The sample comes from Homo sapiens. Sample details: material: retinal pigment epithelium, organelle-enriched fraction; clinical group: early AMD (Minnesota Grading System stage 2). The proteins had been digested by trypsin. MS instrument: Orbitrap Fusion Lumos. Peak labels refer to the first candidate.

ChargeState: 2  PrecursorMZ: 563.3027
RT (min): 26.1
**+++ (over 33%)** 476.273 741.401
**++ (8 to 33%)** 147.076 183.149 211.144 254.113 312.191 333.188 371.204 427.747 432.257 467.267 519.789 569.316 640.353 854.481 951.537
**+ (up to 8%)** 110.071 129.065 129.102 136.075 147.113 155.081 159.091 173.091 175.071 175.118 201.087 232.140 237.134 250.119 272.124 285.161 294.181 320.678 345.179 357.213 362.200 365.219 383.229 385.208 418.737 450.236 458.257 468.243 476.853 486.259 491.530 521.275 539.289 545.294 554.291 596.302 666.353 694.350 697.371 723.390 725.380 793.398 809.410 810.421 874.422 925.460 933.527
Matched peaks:
175.118 y1
232.140 y2
854.481 y8
427.747 y8 2+
951.537 y9
476.273 y9 2+
519.789 y10 2+
175.071 b2
272.124 b3
254.113 b3-H2O
666.353 b7-NH3
147.076 a2
554.291 prec-H2O 2+
Candidate: SSPQALVPNGR
Est. probability: 95%
Chemical formula: C47H80N16O16
Monoisotopic mass: 1124.5938 Da
Precursor mass error: -2.6 ppm
Intensity explained: 40%
Backbone bonds with an ion: 5 of 10
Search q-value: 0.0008
Species: Homo sapiens